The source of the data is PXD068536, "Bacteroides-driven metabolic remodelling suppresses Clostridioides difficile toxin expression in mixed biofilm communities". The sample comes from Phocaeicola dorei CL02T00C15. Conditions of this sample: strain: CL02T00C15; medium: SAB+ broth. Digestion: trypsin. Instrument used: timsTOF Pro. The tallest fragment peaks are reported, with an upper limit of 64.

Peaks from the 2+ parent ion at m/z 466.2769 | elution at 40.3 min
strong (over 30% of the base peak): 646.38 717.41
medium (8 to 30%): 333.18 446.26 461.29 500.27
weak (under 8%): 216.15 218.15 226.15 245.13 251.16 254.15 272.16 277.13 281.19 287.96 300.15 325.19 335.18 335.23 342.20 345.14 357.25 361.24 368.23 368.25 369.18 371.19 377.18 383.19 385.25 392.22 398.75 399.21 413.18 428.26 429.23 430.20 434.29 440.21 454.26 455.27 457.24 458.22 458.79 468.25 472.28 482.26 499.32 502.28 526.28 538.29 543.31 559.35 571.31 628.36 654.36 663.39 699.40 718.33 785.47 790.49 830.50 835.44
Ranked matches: {"TLASLIDAK": "confident, 99%"}
PTMs: none
Molecular formula: C41H74N10O14
Error: +0.7 ppm
Share of listed intensity explained: 65%
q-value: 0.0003
Peaks accounted for: 218.15 -> y2, 254.15 -> int(LAS-18), 272.16 -> int(LAS), 333.18 -> y3, 342.20 -> int(LID), 385.25 -> int(LASL), 429.23 -> y4-17, 446.26 -> y4, 559.35 -> y5, 628.36 -> y6-18, 646.38 -> y6, 699.40 -> y7-18, 717.41 -> y7, 830.50 -> y8